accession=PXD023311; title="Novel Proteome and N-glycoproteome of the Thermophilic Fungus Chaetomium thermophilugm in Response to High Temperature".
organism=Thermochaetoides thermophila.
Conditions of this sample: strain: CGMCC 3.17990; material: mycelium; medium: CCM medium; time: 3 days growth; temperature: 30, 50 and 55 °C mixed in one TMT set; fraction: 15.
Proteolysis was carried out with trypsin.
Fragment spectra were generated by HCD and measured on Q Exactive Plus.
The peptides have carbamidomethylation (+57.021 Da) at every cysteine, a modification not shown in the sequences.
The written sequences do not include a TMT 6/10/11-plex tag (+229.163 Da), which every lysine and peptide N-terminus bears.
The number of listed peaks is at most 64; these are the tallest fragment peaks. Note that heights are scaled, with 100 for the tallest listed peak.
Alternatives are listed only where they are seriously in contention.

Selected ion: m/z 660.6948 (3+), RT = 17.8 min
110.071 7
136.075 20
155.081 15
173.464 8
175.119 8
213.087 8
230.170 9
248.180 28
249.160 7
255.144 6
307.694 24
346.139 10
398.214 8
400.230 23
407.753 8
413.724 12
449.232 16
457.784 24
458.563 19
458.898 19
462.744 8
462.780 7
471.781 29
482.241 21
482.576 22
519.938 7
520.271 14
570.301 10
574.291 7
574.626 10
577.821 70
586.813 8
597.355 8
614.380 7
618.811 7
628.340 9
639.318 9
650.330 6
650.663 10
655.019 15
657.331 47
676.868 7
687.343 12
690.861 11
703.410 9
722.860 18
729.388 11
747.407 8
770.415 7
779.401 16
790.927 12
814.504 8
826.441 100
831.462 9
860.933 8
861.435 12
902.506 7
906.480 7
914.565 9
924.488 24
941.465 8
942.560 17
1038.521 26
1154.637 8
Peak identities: 175.119: y1; 213.087: internal PD; 230.170: cleaved tag; 255.144: y2-NH3; 307.694: b3^2; 400.230: y3; 407.753: b5^2; 413.724: y7^2; 462.780: b6-H2O^2; 471.781: b6^2; 577.821: b8^2; 597.355: b3-NH3; 614.380: b3; 628.340: y5; 655.019: precursor-NH3^3; 676.868: b10^2; 729.388: y6; 790.927: b12^2; 814.504: b5; 826.441: y7; 914.565: a6; 941.465: y8; 942.560: b6; 1038.521: y9; 1154.637: b8
Interpretation: RLDLSQPDPTLDQPR
Estimated confidence: 0.99
Mods: only the fixed ones
Formula: C82[13C]4H143N24[15N]O28
Intensity explained: 47%
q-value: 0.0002
Protein: Translation initiation factor IF-2, mitochondrial (CTHT_0017450, G0S2J5)
Species: Chaetomium thermophilum
Measured neutral mass: 1979.063 Da
Order taken from the database: R1-D3, L4-S5, L11-D12, Q13-P14